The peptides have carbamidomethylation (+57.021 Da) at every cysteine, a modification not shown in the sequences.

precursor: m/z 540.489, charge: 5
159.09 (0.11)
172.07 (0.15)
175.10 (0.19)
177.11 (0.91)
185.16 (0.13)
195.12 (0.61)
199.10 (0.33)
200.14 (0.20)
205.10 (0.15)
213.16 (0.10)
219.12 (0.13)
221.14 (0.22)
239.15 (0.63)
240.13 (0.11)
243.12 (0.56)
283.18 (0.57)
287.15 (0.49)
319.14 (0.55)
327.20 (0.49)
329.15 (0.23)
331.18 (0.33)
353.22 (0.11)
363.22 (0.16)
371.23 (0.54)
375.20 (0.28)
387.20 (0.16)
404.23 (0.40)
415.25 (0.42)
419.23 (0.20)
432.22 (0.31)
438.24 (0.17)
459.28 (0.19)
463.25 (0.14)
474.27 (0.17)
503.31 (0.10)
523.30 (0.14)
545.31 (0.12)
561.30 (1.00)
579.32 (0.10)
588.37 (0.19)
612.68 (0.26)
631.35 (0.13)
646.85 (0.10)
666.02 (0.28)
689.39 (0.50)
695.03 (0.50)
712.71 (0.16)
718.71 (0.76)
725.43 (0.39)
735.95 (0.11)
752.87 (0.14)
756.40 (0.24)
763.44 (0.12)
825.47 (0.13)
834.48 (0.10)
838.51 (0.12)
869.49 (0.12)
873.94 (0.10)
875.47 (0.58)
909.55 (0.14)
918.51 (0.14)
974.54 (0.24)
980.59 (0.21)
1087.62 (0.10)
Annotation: 474.27 y4, 561.30 y5 +S, 689.39 y6 +K, 875.47 y7 +W, 438.24 y7^2, 974.54 y8 +V, 1087.62 y9 +I, 735.95 y12^2 +RKV, 918.51 y15^2 +SYD, 612.68 y15^3, 666.02 y16^3 +C, 695.03 y17^3 +S, 718.71 y18^3 +A, 756.40 y19^3 +L, 205.10 b2 +FG, 319.14 b3 +N, 432.22 b4 +I, 545.31 b5 +L, 404.23 a4, 159.09 immonium W
Peptide matches:
1. FGNILASCSYDRKVIVWKSTTPR (prob. 99%)
Mods: only the fixed ones
Calculated monoisotopic mass: 2697.4061 Da
Matched intensity: 38%
Bond coverage: 14 of 22
From protein: Protein SEC13 homolog (Sec13, Q9V3J4)
Organism: Drosophila melanogaster
Residues whose order the peaks leave open: F1-G2, S9-D11, R12-V14, T20-R23

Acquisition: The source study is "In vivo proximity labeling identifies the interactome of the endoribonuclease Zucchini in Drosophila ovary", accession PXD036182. Sample from Drosophila melanogaster. Experimental condition: material: ovary; genotype: transgenic Zucchini-TurboID; treatment: bait: Zucchini-TurboID; extract: streptavidin-enriched biotinylated peptides. Digestion: trypsin. How were the spectra acquired? On Orbitrap Eclipse, using HCD.